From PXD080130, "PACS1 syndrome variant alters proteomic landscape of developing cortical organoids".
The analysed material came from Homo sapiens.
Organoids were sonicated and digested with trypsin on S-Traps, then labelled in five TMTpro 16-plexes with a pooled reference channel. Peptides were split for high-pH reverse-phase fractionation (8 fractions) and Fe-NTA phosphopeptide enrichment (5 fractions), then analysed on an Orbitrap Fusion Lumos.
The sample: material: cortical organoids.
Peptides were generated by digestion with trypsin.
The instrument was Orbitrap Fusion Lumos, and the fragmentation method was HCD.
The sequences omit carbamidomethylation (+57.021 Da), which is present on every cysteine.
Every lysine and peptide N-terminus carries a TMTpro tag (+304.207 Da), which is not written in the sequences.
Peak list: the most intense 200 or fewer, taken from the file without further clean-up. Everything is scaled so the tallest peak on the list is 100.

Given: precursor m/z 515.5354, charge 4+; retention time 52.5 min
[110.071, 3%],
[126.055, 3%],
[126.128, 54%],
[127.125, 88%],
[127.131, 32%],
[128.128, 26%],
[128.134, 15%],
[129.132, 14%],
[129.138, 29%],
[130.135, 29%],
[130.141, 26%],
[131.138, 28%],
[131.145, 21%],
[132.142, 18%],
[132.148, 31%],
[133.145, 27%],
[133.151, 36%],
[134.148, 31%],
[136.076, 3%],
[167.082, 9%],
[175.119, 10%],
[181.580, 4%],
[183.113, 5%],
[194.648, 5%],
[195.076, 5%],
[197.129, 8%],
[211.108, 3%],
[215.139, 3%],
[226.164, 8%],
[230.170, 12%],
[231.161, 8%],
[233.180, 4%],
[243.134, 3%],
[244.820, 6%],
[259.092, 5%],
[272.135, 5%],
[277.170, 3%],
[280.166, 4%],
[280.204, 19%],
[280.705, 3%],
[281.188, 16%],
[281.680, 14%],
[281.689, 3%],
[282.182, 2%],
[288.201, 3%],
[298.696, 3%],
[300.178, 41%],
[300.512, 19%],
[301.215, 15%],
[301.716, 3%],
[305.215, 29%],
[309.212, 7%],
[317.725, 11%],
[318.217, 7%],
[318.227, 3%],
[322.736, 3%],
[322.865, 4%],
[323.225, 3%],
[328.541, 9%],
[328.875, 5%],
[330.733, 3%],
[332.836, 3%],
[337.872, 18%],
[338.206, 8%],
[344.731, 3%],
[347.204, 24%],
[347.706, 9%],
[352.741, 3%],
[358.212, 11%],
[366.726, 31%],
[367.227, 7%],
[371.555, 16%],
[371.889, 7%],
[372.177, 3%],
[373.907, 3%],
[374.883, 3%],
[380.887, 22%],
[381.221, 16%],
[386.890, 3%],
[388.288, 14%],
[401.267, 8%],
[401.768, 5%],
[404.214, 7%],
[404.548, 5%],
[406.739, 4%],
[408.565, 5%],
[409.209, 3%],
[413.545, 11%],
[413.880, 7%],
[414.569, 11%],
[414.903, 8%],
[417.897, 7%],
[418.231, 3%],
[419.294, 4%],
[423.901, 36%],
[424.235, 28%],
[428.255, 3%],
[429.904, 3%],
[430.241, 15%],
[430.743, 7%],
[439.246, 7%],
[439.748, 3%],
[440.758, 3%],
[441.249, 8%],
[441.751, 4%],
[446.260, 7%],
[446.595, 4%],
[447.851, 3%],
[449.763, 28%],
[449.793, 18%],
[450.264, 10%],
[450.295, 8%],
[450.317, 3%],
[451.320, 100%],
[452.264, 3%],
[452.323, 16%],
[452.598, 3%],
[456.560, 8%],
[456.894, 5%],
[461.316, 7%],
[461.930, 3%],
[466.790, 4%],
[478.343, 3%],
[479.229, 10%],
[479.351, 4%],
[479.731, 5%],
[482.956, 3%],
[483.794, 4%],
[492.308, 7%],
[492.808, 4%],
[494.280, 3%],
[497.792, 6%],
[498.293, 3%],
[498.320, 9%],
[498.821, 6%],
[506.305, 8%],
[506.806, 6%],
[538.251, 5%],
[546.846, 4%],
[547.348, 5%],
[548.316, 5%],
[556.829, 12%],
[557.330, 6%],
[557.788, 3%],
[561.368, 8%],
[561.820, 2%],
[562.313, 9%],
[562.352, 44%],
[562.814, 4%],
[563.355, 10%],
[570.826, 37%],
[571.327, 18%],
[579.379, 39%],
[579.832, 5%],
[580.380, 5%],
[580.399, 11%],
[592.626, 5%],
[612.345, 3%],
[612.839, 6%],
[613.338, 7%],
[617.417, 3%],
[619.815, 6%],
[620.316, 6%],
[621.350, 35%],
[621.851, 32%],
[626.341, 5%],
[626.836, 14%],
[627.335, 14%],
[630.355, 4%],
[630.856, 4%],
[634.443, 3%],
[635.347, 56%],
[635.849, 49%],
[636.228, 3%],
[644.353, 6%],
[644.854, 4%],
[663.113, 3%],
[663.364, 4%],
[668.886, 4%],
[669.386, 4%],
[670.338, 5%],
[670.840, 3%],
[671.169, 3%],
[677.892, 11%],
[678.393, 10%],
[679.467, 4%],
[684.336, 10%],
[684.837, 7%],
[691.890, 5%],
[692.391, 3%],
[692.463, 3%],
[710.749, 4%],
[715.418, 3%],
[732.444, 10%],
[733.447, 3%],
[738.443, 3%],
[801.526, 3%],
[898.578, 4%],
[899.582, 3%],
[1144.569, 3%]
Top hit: RRDPS(ph)LEEIQK
ID confidence: confident, 99%
Modified residues: phosphorylation on S5
Molecular formula: C73[13C]14H150N21[15N]4O29P
Monoisotopic mass: 2058.1120 Da
Mass error: +0.2 ppm
Share of listed intensity explained: 54%
Cleavages seen: 9 of 10
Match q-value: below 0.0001
Protein match: Stathmin-4 (STMN4, Q9H169)
Precursor neutral mass: 2058.112 Da
Order not shown by the fragments: L6-E7
Peak labels:
- y(1), 451.320
- tag reporter, 127.125
- b(8)-H3PO4^2, 635.347
- tag reporter, 126.128
- b(8)-H3PO4^2 M+1, 635.849
- y(2)-NH3, 562.352
- y(2), 579.379
- b(7)-H3PO4^2, 570.826
- tag reporter, 133.151
- tag reporter, 127.131
- tag reporter, 134.148
- tag reporter, 132.148
- b(3)^2, 366.726
- tag reporter, 130.135
- whole tag, 305.215
- tag reporter, 129.138
- tag reporter, 131.138
- b(5)-H3PO4^2, 449.763
- tag reporter, 133.145
- tag reporter, 128.128
- tag reporter, 130.141
- tag reporter, 131.145
- tag reporter, 132.142
- b(7)-H3PO4^2 M+1, 571.327
- y(1) M+1, 452.323
- tag reporter, 128.134
- tag reporter, 129.132
- y(2)-NH3^2, 281.680
- b(3)-NH3^2, 358.212
- b(7)^3, 413.545
- b(3), 732.444
- y(2)-NH3 M+1, 563.355
- b(5)-H3PO4^2 M+1, 450.264
- b(8)^2, 684.336
- b(6)-H3PO4^2, 506.305
- b(1)^2, 231.161
- y(2)-H2O, 561.368
- b(8)^3, 456.560
- y(1)^2, 226.164
- b(8)^2 M+1, 684.837
- b(7)^3 M+1, 413.880
- b(2)^2, 309.212
- b(1), 461.316
- b(3)^2 M+1, 367.227
- b(7)^2 M+1, 620.316
- b(6)-H3PO4^2 M+1, 506.806
- b(3)^3, 244.820
- b(7)^2, 619.815
- b(9)-H3PO4^2, 691.890
- b(8)^3 M+1, 456.894
- y(2) M+1, 580.380
- b(4)-NH3^2, 406.739
- b(9)-H3PO4^2 M+1, 692.391
- b(3)-NH3, 715.418
- b(3) M+1, 733.447
- b(2), 617.417
- b(5)^3, 332.836
- y(3), 692.463
- internal LEE, 372.177
- internal PS(ph)LEE, 636.228
- b(4)^3, 277.170
- y(2)-NH3^2 M+1, 282.182